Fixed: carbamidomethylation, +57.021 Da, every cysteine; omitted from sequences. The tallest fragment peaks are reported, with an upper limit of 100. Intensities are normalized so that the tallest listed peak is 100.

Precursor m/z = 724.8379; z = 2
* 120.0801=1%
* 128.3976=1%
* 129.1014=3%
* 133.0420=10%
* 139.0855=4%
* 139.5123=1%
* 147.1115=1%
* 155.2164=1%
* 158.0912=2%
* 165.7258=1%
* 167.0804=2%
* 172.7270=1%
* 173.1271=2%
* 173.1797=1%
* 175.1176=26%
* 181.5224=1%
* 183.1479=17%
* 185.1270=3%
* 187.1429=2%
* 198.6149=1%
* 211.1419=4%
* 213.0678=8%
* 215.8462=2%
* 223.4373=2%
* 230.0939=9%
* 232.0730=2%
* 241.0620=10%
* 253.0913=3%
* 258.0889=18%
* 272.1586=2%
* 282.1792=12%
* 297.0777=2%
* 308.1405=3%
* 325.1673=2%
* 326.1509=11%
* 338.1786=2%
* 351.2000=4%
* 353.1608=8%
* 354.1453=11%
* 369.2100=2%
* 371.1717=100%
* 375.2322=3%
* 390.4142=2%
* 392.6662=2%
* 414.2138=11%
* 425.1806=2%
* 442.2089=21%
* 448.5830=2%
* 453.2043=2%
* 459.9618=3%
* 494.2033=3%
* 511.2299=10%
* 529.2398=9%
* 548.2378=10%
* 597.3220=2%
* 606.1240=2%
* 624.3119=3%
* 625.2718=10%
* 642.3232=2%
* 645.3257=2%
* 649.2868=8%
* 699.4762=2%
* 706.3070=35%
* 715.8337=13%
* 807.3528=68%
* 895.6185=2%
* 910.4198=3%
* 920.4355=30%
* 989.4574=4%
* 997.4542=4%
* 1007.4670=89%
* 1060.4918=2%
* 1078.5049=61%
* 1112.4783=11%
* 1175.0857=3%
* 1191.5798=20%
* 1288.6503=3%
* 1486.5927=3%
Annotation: 175.1176 -> y1 | 548.2378 -> y5 | 649.2868 -> y6 | 706.3070 -> y7 | 807.3528 -> y8 | 920.4355 -> y9 | 1007.4670 -> y10 | 1078.5049 -> y11 | 1191.5798 -> y12 | 1288.6503 -> y13 | 258.0889 -> b2 | 371.1717 -> b3 | 442.2089 -> b4 | 529.2398 -> b5 | 642.3232 -> b6 | 158.0912 -> y1-NH3 | 989.4574 -> y10-H2O | 1060.4918 -> y11-H2O | 353.1608 -> b3-H2O | 511.2299 -> b5-H2O | 624.3119 -> b6-H2O | 133.0420 -> a1 | 230.0939 -> a2 | 414.2138 -> a4 | 715.8337 -> prec-H2O++ | 183.1479 -> int PI-CO | 185.1270 -> int IA | 211.1419 -> int PI | 272.1586 -> int IAS | 282.1792 -> int PIA | 369.2100 -> int PIAS
First choice: CPIASITGTGSNDR, fairly confident
Modifications: only the fixed ones | Elemental formula: C57H97N19O23S | Theoretical neutral mass: 1447.6725 Da | Error: -7.8 ppm | Cleavages seen: 10 of 13 | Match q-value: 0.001 | From protein: Nucleoporin POM152 (POM152, P39685) | Order not shown by the fragments: G10-D13

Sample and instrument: Biological source: Saccharomyces cerevisiae. Recorded for this sample: strain: BY4742 derivative; material: purified oligosaccharyltransferase complex; genotype: OST3 complex only (ost6 deletion, OST3 overexpression, OST4-1D4 tag); extract: tryptic peptides, EndoH deglycosylated. Proteins were proteolysed with trypsin. These are HCD spectra acquired on Q Exactive.